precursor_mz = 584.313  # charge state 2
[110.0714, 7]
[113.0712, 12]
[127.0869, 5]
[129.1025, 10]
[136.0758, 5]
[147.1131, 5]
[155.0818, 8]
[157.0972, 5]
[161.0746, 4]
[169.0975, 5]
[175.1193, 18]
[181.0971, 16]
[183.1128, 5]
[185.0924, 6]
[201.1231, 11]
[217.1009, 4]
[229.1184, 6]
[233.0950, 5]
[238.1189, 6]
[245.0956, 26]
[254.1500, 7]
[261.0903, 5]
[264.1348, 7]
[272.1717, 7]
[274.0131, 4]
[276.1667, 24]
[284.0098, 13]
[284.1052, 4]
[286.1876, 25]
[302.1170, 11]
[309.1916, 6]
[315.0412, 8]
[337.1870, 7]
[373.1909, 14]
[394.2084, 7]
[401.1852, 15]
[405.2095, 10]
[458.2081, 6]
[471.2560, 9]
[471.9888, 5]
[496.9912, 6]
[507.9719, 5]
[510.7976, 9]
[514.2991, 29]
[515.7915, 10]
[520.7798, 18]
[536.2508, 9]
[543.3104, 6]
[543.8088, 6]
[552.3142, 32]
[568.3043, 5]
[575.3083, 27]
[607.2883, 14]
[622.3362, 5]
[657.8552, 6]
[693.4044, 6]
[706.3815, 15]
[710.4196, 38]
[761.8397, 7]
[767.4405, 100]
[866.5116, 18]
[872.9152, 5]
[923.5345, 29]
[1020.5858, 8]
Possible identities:
* M[Oxidation]PGVGPVPLER | 0.99
Modified residues: oxidation on M1 | Calculated monoisotopic mass: 1166.6118 Da | Intensity explained: 59% | Bond coverage: 7 of 10 | Species: Homo sapiens | Order not shown by the fragments: P6-V7, P8-E10
Peak identities:
PG-CO internal: 127.0869
GV-CO internal: 129.1025
PG internal: 155.0818
GV internal: 157.0972
y1: 175.1193
b2-CH4SO: 181.0971
a2: 217.1009
b3-CH4SO: 238.1189
b2: 245.0956
PGV internal: 254.1500
b3-H2O: 284.1052
b3: 302.1170
b4-CH4SO: 337.1870
a4: 373.1909
b5-CH4SO: 394.2084
b4: 401.1852
b5: 458.2081
y10++: 510.7976
y4: 514.2991
precursor-CH4SO++: 552.3142
precursor-H2O++: 575.3083
y6: 710.4196
y7: 767.4405
y8: 866.5116
y9: 923.5345
y10: 1020.5858

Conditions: The biological material was derived from Homo sapiens. The experiment used HCD for fragmentation.